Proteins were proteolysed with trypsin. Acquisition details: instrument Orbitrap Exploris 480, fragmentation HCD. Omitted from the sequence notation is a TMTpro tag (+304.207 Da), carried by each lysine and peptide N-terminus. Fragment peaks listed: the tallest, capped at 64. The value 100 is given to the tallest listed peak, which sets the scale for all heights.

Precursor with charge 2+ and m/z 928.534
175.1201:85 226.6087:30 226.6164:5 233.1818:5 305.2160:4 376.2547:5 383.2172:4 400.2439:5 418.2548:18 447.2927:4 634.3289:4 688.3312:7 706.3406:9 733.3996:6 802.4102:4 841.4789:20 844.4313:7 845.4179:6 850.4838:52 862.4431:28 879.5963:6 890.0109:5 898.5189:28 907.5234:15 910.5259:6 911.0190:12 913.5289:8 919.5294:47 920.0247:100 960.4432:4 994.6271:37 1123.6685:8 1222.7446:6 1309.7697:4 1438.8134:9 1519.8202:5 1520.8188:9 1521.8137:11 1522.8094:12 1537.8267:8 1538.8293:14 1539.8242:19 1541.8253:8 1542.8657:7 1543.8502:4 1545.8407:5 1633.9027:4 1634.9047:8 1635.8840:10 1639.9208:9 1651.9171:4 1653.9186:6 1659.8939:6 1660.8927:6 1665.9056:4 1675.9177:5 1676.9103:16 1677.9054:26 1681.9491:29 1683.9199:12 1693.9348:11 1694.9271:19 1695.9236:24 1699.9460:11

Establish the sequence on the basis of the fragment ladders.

The neutral mass is 1855.053 Da for the 2+ precursor at m/z 928.534.

Reading from the C-terminal end, the y series starts at water plus a proton (19.018):
y1 175.1201: +156.1023 = R
y3 418.2548: +243.1347 = maybe R + S; order not shown
y5 634.3289: +216.0741 = maybe C + L/I, or D + T, or E + S; order not shown
y6 733.3996: +99.0707 = V
y7 862.4431: +129.0435 = E
The last y ion falls 993.62 short of MH+, which corresponds to a gap that this step does not resolve

b-ion ladder, read starting at the N-terminus, from a single proton (1.007):
b1 376.2547: +375.2474 = A with the terminal +304.21
b2 447.2927: +71.0380 = A
b3 879.5963: +432.3036 = K(+304.21)
b4 994.6271: +115.0308 = D
b5 1123.6685: +129.0414 = E
b6 1222.7446: +99.0761 = V
b7 1309.7697: +87.0251 = S
b8 1438.8134: +129.0437 = E
b10 1681.9491: +243.1357 = maybe R + S; order not shown
Between the last b ion and the whole peptide (MH+ - H2O): 156.10 = R

Sequence with mass gaps: AAKDEVSE<gap 243.1357>R.

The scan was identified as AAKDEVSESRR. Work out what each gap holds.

SR weighs 243.133, for the gap of 243.1357.
Calculated mass 1855.041 Da; observed 1855.053 Da.

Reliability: very high
Fragment matches:
m/z 175.1201: y1
m/z 305.2160: tag ion
m/z 376.2547: b1
m/z 400.2439: y3-H2O
m/z 418.2548: y3
m/z 447.2927: b2
m/z 634.3289: y5
m/z 733.3996: y6
m/z 841.4789: b10^2+
m/z 844.4313: y7-H2O
m/z 845.4179: y7-NH3
m/z 862.4431: y7
m/z 879.5963: b3
m/z 919.5294: precursor-H2O^2+
m/z 920.0247: precursor-NH3^2+
m/z 960.4432: y8-NH3
m/z 994.6271: b4
m/z 1123.6685: b5
m/z 1222.7446: b6
m/z 1309.7697: b7
m/z 1438.8134: b8
m/z 1681.9491: b10